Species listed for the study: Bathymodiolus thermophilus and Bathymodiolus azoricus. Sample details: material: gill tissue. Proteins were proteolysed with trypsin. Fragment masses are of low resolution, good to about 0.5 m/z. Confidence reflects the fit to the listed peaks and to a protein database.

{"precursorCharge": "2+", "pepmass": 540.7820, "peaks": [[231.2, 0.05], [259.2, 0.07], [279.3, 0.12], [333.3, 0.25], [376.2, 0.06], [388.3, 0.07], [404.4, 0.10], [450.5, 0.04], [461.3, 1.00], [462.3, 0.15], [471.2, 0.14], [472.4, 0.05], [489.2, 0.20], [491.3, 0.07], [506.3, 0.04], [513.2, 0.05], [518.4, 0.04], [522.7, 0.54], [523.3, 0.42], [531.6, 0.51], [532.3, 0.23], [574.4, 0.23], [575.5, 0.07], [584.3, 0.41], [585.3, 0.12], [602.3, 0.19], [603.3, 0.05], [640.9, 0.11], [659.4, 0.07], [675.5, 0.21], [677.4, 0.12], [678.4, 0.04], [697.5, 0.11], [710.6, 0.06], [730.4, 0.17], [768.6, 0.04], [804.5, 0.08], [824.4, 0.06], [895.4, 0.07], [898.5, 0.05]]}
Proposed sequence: EFETLGASVK (prob. 0.99)
PTMs: none; Mass error: -0.4 ppm; Share of listed intensity explained: 56%; Bonds covered: 6 of 9; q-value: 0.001; Order not fixed by the main ion series: E1-F2, S8-K10
Peaks accounted for: 231.2 [y5^2] | 259.2 [b2-18] | 333.3 [y3] | 388.3 [b3-18] | 404.4 [y4] | 461.3 [y5] | 462.3 [y5 13C] | 489.2 [b4-18] | 531.6 [precursor-18^2] | 574.4 [y6] | 575.5 [y6 13C] | 602.3 [b5-18] | 603.3 [b5-18 13C] | 659.4 [b6-18] | 675.5 [y7] | 677.4 [b6] | 678.4 [b6 13C] | 730.4 [b7-18] | 804.5 [y8]